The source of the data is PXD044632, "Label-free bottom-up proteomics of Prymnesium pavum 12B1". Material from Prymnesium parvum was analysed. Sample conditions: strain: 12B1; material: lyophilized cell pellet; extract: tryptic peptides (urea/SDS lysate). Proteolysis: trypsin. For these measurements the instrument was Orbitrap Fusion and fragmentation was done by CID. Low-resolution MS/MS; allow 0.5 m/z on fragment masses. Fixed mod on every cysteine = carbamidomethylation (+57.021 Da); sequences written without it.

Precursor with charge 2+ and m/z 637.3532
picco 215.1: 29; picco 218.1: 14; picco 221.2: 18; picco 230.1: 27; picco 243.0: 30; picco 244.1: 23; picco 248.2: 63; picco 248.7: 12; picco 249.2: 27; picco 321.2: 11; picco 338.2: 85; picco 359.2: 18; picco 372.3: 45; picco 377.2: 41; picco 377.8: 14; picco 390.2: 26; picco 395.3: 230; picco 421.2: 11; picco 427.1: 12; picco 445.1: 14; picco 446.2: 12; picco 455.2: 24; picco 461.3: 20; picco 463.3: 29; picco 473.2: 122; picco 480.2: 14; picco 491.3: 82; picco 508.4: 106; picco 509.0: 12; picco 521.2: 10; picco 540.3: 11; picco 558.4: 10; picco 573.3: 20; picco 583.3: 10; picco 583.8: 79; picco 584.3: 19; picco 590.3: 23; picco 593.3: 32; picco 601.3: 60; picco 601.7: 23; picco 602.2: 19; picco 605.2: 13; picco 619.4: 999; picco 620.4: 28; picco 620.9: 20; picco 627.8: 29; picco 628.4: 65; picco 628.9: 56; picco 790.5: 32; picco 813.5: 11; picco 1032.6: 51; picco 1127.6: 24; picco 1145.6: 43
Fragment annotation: 338.2 is b3-H2O | 590.3 is y6 | 628.4 is precursor-H2O(2+) | 790.5 is y8 | 1032.6 is y10 | 1145.6 is y11
First choice: KINQSLETAAAK
Match confidence: 0.99
Modified residues: none
Bonds covered: 4 of 11
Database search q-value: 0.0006
Species: Prymnesium parvum
Measured neutral mass: 1272.692 Da
Order not fixed by the main ion series: N3-Q4, S5-L6, E7-K12